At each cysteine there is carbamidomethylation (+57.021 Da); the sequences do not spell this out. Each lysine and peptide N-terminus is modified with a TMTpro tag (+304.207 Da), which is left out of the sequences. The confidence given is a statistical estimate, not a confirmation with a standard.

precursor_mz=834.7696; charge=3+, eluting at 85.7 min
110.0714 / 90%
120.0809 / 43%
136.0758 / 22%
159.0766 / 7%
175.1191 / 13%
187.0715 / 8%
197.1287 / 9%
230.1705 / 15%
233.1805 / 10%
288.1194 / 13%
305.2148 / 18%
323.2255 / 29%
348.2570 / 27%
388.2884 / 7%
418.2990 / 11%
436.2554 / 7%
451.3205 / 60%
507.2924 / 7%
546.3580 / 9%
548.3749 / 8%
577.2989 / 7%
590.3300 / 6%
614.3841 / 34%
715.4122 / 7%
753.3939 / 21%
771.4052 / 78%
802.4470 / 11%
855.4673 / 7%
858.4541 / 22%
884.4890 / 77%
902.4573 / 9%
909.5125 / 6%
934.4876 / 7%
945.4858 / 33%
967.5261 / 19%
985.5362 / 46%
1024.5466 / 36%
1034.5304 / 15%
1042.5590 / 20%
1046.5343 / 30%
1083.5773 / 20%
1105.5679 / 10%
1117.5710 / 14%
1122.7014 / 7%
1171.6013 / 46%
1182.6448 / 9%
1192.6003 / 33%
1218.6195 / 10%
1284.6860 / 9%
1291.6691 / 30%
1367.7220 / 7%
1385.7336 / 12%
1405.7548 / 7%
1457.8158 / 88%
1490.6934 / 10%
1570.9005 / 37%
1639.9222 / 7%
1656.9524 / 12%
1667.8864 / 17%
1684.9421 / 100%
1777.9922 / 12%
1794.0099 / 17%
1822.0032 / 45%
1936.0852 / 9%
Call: MATYLTGELTATSEDYK
ID confidence: almost certain
Elemental formula: C98[13C]14H178N20[15N]4O37S
Calculated mass: 2501.2857 Da
Precursor mass error: +0.5 ppm
Explained intensity: 45%
Source protein: Biogenesis of lysosome-related organelles complex-1 subunit 2 (Bloc1s2, Q32WR5)
Species: Rattus norvegicus
Order not shown by the fragments: T3-Y4, E14-D15
Fragment annotation:
mz,ion
451.3205,y1
614.3841,y2
858.4541,y4
945.4858,y5
1046.5343,y6
1117.5710,y7
1218.6195,y8
436.2554,b1
507.2924,b2
771.4052,b4
884.4890,b5
985.5362,b6
1042.5590,b7
1171.6013,b8
1284.6860,b9
1385.7336,b10
590.3300,b3-18
753.3939,b4-18
967.5261,b6-18
1024.5466,b7-18
1367.7220,b10-18
159.0766,internal TG
187.0715,internal GE
288.1194,internal TGE
136.0758,imm. Y
305.2148,intact tag

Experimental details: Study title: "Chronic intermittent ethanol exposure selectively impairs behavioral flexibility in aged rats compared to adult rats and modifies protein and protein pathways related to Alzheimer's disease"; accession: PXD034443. Sample species: Rattus norvegicus. Sample details: material: hippocampus; time: aged (70 weeks old at start); tmt mix: ethanol gavage and water gavage rats; fraction: 3. The protein sample was treated with trypsin for digestion. Mass spectrometer: Q Exactive HF.